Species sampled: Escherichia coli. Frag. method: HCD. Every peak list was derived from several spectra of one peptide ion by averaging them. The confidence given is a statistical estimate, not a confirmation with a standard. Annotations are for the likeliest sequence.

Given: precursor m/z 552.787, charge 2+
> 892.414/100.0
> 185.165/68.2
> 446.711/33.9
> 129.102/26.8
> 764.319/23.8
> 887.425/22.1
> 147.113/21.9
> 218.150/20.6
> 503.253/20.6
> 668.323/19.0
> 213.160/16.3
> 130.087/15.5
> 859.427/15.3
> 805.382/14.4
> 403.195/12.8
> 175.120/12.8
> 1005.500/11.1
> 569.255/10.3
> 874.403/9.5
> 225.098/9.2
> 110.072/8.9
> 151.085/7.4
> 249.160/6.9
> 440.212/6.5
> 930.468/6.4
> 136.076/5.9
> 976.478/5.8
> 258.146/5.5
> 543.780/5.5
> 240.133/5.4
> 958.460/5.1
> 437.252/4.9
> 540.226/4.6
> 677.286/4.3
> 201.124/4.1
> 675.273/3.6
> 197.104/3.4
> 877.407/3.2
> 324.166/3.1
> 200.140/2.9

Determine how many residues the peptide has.
The peptide is 10 residues long.

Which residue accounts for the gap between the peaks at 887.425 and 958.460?
Subtraction gives 71.035, which matches the residue mass of alanine (A) (71.037).

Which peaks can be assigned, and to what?
y1 = 147.113 | y2 = 218.150 | y4 = 440.212 | y5 = 569.255 | y6 = 668.323 | y7 = 805.382 | y7^2 = 403.195 | y8 = 892.414 | y8^2 = 446.711 | y9 = 1005.500 | y9^2 = 503.253 | b2 = 213.160 | b4 = 437.252 | b8 = 887.425 | b9 = 958.460 | y1-H2O = 129.102 | y1-NH3 = 130.087 | y2-H2O = 200.140 | y2-NH3 = 201.124 | y8-H2O = 874.403 | a2 = 185.165 | a8 = 859.427 | a9 = 930.468 | precursor-H2O^2 = 543.780 | internal-SH-CO = 197.104 | internal-SH = 225.098 | internal-SHV = 324.166 | imm H = 110.072

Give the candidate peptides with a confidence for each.
VISHVEAEAK with a sodium ion in place of a proton (+21.982 Da) (unlocalised) [0.99]

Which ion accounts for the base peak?
Identity of m/z 892.414: y8 - the last 8 residues (SHVEAEAK), charge 1+.

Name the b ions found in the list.
b2, b4, b8 and b9.